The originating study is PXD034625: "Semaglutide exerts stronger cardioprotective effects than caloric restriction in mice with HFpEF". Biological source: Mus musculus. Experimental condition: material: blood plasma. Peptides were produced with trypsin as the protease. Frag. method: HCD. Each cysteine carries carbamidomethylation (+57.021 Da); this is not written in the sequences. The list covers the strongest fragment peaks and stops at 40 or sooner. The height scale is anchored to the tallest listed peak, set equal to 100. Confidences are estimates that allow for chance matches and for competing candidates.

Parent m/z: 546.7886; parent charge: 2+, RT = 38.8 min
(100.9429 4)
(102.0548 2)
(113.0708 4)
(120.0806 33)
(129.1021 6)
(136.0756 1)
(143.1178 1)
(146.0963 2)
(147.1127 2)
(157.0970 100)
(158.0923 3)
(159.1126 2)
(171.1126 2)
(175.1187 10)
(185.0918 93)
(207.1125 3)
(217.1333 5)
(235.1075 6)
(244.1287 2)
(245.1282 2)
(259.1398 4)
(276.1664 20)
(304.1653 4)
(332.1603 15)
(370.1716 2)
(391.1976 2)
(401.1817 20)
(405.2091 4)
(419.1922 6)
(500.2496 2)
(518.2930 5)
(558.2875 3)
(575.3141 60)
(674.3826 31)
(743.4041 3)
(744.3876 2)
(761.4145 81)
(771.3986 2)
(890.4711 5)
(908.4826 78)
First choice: (+26)-SAFSVGLETR - 80%
Measured neutral mass: 1091.563 Da
Explained peaks: 175.1187 [y1], 276.1664 [y2], 405.2091 [y3], 518.2930 [y4], 575.3141 [y5], 674.3826 [y6], 761.4145 [y7], 908.4826 [y8], 185.0918 [b2], 332.1603 [b3], 419.1922 [b4], 158.0923 [y1-NH3], 259.1398 [y2-NH3], 558.2875 [y5-NH3], 743.4041 [y7-H2O], 744.3876 [y7-NH3], 890.4711 [y8-H2O], 401.1817 [b4-H2O], 500.2496 [b5-H2O], 157.0970 [a2], 304.1653 [a3], 391.1976 [a4], 143.1178 [internal-GL-CO], 171.1126 [internal-GL], 207.1125 [internal-FS-CO], 235.1075 [internal-FS], 244.1287 [internal-SVG], 102.0548 [immonium E], 120.0806 [immonium F]